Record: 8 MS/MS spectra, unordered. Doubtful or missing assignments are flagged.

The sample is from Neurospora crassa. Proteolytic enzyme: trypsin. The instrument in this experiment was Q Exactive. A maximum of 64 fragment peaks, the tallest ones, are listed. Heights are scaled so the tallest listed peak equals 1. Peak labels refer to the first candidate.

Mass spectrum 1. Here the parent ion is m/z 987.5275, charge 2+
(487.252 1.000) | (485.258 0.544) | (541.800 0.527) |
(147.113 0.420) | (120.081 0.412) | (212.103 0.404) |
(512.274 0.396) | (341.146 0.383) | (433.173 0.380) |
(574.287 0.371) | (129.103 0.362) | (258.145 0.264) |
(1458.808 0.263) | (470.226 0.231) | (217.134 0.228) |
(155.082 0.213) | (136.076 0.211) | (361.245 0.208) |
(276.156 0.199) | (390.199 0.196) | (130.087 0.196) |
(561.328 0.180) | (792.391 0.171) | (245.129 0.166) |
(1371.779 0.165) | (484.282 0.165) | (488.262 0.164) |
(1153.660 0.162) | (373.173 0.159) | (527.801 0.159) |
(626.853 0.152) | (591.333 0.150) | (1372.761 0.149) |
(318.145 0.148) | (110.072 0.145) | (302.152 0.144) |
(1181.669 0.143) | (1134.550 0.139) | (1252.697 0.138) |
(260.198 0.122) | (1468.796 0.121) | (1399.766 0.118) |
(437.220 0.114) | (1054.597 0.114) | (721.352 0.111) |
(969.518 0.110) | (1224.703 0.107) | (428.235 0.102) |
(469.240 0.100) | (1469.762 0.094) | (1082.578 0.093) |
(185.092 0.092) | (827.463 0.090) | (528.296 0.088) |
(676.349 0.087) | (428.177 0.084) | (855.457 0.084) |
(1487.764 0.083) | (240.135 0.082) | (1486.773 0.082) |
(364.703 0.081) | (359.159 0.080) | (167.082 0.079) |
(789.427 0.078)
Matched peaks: y1 147.113, y2 276.156, y3 390.199, y4 487.252, y5 574.287, y6 721.352, y7 792.391, b4 512.274, b7 855.457, b8^2+ 485.258, b9^2+ 541.800, b10 1181.669, b10^2+ 591.333, b11 1252.697, b11^2+ 626.853, b12 1399.766, y1-H2O 129.103, y1-NH3 130.087, y2-H2O 258.145, y3-NH3 373.173, y4-H2O 469.240, y4-NH3 470.226, b13-H2O 1468.796, b13-NH3 1469.762, a4 484.282, a10 1153.660, a11 1224.703, a12 1371.779, int(SP-H2O) 167.082, int(SP) 185.092, int(PN) 212.103, int(PF-CO) 217.134, int(PF) 245.129, int(PNE) 341.146, int(SPNE) 428.177, imm. H 110.072, imm. F 120.081
Suggested sequence: RFAHPFVNLVAFSPNEK isolated at M+1
Est. probability: 0.99
Mods: none
Backbone bonds with an ion: 11 of 16
Protein's organism: Neurospora crassa
Observed mass: 1973.040 Da (M+1 peak)
Order taken from the database: R1-H4, P5-V7

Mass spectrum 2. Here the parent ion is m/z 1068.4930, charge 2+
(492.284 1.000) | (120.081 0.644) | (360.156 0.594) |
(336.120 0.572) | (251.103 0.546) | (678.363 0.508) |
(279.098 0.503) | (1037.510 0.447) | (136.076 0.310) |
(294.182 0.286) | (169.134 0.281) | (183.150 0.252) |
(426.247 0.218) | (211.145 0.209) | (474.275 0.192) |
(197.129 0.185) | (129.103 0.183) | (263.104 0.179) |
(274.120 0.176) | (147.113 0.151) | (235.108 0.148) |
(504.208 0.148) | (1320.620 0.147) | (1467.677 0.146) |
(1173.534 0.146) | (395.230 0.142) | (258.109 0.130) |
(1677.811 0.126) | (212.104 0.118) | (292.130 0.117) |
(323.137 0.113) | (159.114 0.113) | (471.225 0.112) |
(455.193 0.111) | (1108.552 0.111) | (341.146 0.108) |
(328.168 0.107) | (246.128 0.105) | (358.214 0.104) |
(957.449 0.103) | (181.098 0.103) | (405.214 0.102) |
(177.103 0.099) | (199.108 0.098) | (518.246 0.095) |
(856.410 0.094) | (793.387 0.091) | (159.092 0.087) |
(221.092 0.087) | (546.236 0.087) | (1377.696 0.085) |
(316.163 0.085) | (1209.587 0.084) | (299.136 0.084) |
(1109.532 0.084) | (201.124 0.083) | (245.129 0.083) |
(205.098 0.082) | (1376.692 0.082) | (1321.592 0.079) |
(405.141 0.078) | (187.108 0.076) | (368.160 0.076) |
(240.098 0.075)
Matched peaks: y1 147.113, y2 294.182, y3 395.230, y4 492.284, y5 678.363, y6 793.387, y8 1037.510, y9 1108.552, y10 1209.587, b2 279.098, b3 336.120, y1-H2O 129.103, y4-H2O 474.275, y11-NH3 1320.620, a2 251.103, int(SV-CO) 159.114, int(GF-CO) 177.103, int(PT-H2O) 181.098, int(SV) 187.108, int(PT) 199.108, int(GF) 205.098, int(YG) 221.092, int(FS) 235.108, int(EQ-H2O) 240.098, int(PF) 245.129, int(EQ) 258.109, int(FD) 263.104, int(GFS-H2O) 274.120, int(GFS) 292.130, int(PFD) 360.156, int(YGF) 368.160, int(YGFS) 455.193, int(PFDW) 546.236, imm. F 120.081, imm. Y 136.076, imm. W 159.092
Suggested sequence: DYGFSVEQTAPFDWPTFK isolated at M+1
Est. probability: 0.70
Not ruled out: DYGFSVEQ[Deamidated]TAPFDWPTFK (0.30)
A deamidated peptide is hard to tell from a heavier isotope of the unmodified one.
Protein's organism: Neurospora crassa
Observed mass: 2134.971 Da (M+1 peak)

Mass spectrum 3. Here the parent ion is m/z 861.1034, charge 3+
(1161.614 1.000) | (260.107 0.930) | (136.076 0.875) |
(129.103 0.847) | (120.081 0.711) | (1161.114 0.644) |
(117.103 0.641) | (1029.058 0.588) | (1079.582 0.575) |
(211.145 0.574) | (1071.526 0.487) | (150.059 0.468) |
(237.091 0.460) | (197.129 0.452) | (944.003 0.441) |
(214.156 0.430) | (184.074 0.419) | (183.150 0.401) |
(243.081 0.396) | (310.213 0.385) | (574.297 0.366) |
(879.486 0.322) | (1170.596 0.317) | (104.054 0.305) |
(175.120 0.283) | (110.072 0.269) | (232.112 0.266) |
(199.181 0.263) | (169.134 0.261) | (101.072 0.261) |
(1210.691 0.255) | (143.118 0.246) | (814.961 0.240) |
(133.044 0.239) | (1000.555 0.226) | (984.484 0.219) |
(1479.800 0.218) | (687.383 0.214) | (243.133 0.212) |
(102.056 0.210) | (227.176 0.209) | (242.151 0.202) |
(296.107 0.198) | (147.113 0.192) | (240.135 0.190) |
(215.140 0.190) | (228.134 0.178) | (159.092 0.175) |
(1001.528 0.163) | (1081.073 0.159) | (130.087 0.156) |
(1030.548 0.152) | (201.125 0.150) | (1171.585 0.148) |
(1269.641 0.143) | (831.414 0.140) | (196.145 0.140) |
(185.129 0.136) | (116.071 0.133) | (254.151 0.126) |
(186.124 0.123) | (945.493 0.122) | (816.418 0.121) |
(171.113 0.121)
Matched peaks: y1 175.120, y6 574.297, y7 687.383, y8 816.418, y10 1000.555, y12 1210.691, y15^2+ 814.961, y16^2+ 879.486, y17^2+ 944.003, y19^2+ 1029.058, y20^2+ 1079.582, y21^2+ 1161.114, b2 260.107, a2 232.112, imm. E 102.056, imm. C(cam) 133.044, imm. Y 136.076, y21^2+ isotope 1161.614
Suggested sequence: VC[Carbamidomethyl]YTGIEEYVRPIIAELPSASGR isolated at M+1
Est. probability: 0.99
Mods: carbamidomethylation on C2
Backbone bonds with an ion: 12 of 22
Protein's organism: Neurospora crassa
Observed mass: 2580.288 Da (M+1 peak)
Order taken from the database: V1-C2, G5-I6, Y9-R11, P12-I13, I14-A15, P18-G22

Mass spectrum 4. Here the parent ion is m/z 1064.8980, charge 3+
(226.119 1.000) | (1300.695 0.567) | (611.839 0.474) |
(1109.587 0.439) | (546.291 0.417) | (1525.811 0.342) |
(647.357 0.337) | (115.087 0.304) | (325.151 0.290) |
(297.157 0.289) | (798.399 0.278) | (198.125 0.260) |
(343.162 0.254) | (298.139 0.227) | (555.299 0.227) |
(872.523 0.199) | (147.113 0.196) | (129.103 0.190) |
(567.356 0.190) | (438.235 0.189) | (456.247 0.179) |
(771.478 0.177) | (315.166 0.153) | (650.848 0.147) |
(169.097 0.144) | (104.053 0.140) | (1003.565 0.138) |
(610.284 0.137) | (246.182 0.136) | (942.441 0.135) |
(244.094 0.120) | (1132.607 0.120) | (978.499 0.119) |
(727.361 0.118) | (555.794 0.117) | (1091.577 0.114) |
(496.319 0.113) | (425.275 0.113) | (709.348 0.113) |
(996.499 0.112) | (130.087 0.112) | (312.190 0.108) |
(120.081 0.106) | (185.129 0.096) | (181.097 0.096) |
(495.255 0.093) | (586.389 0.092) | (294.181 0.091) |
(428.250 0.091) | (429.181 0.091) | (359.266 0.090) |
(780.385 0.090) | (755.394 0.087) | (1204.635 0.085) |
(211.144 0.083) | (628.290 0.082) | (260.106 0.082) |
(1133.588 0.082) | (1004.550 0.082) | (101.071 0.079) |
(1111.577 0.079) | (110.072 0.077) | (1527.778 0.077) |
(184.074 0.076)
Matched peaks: y1 147.113, y2 246.182, y3 359.266, y5 586.389, y7 771.478, y8 872.523, y9 1003.565, y10 1132.607, y12 1300.695, y12^2+ 650.848, y14 1525.811, b3 244.094, b4 343.162, b5 456.247, b7 628.290, b8 727.361, b9 798.399, b11 996.499, b12 1109.587, y1-H2O 129.103, y1-NH3 130.087, y8-NH3^2+ 428.250, b4-H2O 325.151, b5-H2O 438.235, b6-H2O 495.255, b7-H2O 610.284, b8-H2O 709.348, b9-H2O 780.385, b11-H2O 978.499, b12-H2O 1091.577, a4 315.166, int(AP) 169.097, int(LA) 185.129, int(PQ-CO) 198.125, int(LP) 211.144, int(PQ) 226.119, int(AMG) 260.106, int(PTI-H2O) 294.181, int(QPA) 297.157, int(PAE) 298.139, int(PTI) 312.190, int(PTIL) 425.275, int(PAEM) 429.181, imm. Q 101.071, imm. M 104.053
Suggested sequence: EGGVLGDVAPTILAAMGLPQPAEMTGQNLLVK isolated at M+2
Est. probability: 0.99
Mods: none
Backbone bonds with an ion: 18 of 31
Protein's organism: Neurospora crassa
Observed mass: 3191.672 Da (M+2 peak)
Order taken from the database: E1-G3, G6-D7, P10-T11, L13-L18, P19-Q20, P21-A22, G26-Q27, N28-L29

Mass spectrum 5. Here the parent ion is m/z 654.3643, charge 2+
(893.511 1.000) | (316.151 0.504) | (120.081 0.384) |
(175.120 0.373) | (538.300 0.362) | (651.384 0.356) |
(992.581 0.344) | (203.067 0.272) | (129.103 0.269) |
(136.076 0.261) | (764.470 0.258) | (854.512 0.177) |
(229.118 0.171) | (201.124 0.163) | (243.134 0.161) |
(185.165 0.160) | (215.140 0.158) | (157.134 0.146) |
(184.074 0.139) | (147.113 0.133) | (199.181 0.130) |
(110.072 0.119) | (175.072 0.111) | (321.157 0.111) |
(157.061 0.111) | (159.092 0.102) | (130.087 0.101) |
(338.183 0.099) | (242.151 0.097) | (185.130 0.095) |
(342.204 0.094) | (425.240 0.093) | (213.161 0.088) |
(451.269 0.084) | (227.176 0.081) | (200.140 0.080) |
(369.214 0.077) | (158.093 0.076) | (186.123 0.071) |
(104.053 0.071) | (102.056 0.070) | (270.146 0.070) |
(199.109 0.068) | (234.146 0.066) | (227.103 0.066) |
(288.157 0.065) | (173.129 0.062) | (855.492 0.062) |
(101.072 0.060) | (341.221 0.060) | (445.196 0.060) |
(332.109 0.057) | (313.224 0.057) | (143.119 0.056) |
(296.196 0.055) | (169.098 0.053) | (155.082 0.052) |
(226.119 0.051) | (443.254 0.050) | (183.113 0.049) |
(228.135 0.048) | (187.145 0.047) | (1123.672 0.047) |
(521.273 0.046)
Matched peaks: none made
Suggested sequence: unassigned
Observed mass: 1306.714 Da

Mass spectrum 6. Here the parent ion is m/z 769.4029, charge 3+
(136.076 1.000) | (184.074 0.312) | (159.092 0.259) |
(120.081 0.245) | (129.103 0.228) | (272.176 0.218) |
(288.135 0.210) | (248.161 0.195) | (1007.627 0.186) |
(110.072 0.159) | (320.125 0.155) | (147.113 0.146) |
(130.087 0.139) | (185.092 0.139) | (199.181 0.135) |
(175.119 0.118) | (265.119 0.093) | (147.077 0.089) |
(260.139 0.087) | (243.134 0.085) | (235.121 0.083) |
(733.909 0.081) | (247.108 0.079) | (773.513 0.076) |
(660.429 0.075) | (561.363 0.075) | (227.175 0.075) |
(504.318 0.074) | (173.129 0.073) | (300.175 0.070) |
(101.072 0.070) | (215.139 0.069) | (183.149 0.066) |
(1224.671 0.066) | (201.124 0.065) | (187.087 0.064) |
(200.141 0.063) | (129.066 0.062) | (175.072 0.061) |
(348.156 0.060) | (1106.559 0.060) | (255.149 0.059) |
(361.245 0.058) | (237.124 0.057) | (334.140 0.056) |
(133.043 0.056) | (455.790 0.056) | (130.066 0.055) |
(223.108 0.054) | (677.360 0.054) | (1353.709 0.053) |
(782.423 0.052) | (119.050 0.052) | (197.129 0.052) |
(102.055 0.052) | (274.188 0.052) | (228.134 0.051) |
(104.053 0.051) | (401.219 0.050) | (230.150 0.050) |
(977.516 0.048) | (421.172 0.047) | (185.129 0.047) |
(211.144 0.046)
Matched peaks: y1 147.113, y2 248.161, y3 361.245, y5 561.363, y6 660.429, y7 773.513, y8^2+ 455.790, y9 1007.627, y9^2+ 504.318, y11 1224.671, y12 1353.709, y12^2+ 677.360, y13^2+ 733.909, b2 175.072, y1-H2O 129.103, y1-NH3 130.087, y2-H2O 230.150, y5-H2O^2+ 272.176, b3-H2O 320.125, b4-H2O 421.172, a2 147.077, int(SL-CO) 173.129, int(LT-H2O) 197.129, int(IL-CO) 199.181, int(SL) 201.124, int(LT) 215.139, int(IL) 227.175, int(PH) 235.121, int(YT-CO) 237.124, int(LE) 243.134, int(YT-H2O) 247.108, int(TW-CO) 260.139, int(YT) 265.119, int(TW) 288.135, int(TWI) 401.219, imm. E 102.055, imm. H 110.072, imm. C(cam) 133.043, imm. Y 136.076, imm. W 159.092
Suggested sequence: SSYTTWILEGC[Carbamidomethyl]PHLVSLLTK isolated at M+1
Est. probability: 0.99
Mods: carbamidomethylation on C11
Backbone bonds with an ion: 12 of 19
Protein's organism: Neurospora crassa
Observed mass: 2305.187 Da (M+1 peak)
Order taken from the database: Y3-I7, G10-C11, S16-L17

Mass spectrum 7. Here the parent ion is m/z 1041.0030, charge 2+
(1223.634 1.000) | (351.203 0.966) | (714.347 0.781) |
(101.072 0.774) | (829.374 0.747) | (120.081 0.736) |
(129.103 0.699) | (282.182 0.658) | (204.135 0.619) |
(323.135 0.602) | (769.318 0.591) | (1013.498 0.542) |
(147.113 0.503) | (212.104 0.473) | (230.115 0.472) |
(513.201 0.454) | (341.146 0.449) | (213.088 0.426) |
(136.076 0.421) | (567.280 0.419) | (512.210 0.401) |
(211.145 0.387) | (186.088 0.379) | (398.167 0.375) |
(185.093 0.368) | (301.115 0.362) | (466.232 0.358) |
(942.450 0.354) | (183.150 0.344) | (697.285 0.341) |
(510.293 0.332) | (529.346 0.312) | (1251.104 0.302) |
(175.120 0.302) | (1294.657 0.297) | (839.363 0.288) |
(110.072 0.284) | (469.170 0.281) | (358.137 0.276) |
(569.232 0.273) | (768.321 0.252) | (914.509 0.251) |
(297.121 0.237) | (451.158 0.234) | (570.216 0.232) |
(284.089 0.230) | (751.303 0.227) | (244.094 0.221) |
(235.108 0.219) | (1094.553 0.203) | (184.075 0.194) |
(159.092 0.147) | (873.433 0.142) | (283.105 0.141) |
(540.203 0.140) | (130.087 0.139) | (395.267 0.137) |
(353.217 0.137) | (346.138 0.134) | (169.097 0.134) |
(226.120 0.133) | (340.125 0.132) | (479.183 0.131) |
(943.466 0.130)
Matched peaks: y1 147.113, y2 204.135, y3 351.203, y4 466.232, y5 567.280, y6 714.347, y7 829.374, y8 942.450, y9 1013.498, y11 1223.634, y12 1294.657, b2 230.115, y1-H2O 129.103, y1-NH3 130.087, b2-H2O 212.104, b2-NH3 213.088, b3-NH3 341.146, b4-NH3 398.167, b5-H2O 512.210, b5-NH3 513.201, b6-H2O 569.232, b6-NH3 570.216, b7-H2O 697.285, b8-H2O 768.321, b8-NH3 769.318, b9-H2O 839.363, a1 101.072, int(AP) 169.097, int(PI-CO) 183.150, int(QG) 186.088, int(PI) 211.145, int(API) 282.182, int(QGD) 301.115, int(AAPI) 353.217, int(QGDG) 358.137, int(PIAI) 395.267, int(PIAID) 510.293, imm. F 120.081
Suggested sequence: QTQGDGQAAPIAIDFTDFGK isolated at M+1
Est. probability: 0.99
Mods: none
Backbone bonds with an ion: 12 of 19
Protein's organism: Neurospora crassa
Observed mass: 2079.991 Da (M+1 peak)
Order taken from the database: Q1-T2, Q3-A8, P10-I11

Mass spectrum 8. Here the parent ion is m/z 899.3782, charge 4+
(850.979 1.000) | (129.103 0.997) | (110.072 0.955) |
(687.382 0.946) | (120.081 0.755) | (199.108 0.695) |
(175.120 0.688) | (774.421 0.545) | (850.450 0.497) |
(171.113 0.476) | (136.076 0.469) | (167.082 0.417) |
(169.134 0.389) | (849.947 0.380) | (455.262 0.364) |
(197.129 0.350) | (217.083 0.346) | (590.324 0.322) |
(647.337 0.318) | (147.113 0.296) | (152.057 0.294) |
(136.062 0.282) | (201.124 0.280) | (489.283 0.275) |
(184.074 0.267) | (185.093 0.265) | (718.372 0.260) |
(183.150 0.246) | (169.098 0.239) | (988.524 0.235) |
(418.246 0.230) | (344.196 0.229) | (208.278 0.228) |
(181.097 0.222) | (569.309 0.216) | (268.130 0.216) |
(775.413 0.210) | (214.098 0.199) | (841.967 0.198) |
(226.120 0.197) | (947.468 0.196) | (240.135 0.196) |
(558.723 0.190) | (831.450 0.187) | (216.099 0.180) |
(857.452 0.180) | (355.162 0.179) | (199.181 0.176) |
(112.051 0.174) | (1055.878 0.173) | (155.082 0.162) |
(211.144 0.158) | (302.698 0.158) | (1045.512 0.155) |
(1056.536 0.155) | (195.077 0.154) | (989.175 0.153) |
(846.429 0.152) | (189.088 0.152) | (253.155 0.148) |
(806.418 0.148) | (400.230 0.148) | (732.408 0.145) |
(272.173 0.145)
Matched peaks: y1 175.120, y4 418.246, y5 489.283, y6 590.324, y7 687.382, y7^2+ 344.196, y8 774.421, b2 199.108, b10^2+ 558.723, y4-H2O 400.230, y9-CH4SO 857.452, b2-H2O 181.097, b3-H2O 268.130, b4-H3PO4 355.162, a2 171.113, int(AGS) 216.099, imm. H 110.072, imm. F 120.081
Suggested sequence: TPSS[Phospho]PSLNHDFFSDMSTHTNNSSTM[Oxidation]SPTAGSVR isolated at M+1
Est. probability: 0.35
Not ruled out: TPS[Phospho]SPSLNHDFFSDMSTHTNNSSTM[Oxidation]SPTAGSVR isolated at M+1 (0.15); T[Phospho]PSSPSLNHDFFSDMSTHTNNSSTM[Oxidation]SPTAGSVR isolated at M+1 (0.10); TPS[Phospho]SPSLNHDFFSDM[Oxidation]STHTNNSSTMSPTAGSVR isolated at M+1 (0.05); something else (0.35)
Same sequence; the site is what is uncertain.
Observed mass: 3593.484 Da (M+1 peak)